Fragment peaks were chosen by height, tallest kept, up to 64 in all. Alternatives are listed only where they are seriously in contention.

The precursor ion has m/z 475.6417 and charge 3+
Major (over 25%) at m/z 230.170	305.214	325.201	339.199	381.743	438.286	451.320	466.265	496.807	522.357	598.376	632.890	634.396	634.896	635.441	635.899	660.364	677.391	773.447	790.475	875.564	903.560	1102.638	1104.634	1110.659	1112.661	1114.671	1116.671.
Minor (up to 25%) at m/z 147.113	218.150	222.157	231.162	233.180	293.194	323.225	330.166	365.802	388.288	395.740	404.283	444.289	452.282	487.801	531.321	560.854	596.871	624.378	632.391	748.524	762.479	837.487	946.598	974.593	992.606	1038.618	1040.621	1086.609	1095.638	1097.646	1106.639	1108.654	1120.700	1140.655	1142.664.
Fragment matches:
  451.320 y1 +K[+304.2071]
  522.357 y2 +A
  635.441 y3 +I
  748.524 y4 +L
  293.194 y5+++ +E
  231.162 b1++ +[+304.2071]-R
  677.391 b3 +SE
  339.199 b3++
  790.475 b4 +L
  395.740 b4++
  903.560 b5 +I
  452.282 b5++
  974.593 b6 +A
  487.801 b6++
  946.598 y6-H2O
  531.321 b2-NH3
  660.364 b3-NH3
  773.447 b4-NH3
  762.479 a4
  875.564 a5
  330.166 int. SEL
  305.214 cleaved tag
Rank 1: [+304.2071]-RSELIAK[+304.2071] (confidence 0.98)
Modified residues: a TMTpro tag on the N-terminus and a TMTpro tag on K7
Monoisotopic mass: 1423.9008 Da
Precursor mass error: +1.7 ppm
Intensity explained: 41%
Bonds covered: 6 of 6
Observed mass: 1423.903 Da

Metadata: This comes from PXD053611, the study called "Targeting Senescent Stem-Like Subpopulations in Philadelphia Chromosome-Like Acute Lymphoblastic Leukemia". The sample under study is from Mus musculus. Experimental condition: run type: fraction series; material: leukemia cells from xenograft; health: CRLF2-rearranged Ph-like B-cell acute lymphoblastic leukemia; treatment: ruxolitinib in vivo; extract: TiO2 phosphopeptide enrichment; mixed channels: ruxolitinib 0, 3, 7, 28, 56 days in two xenograft models; fraction: 20. The digest was prepared with trypsin. Instrument = Q Exactive HF; fragmentation = HCD.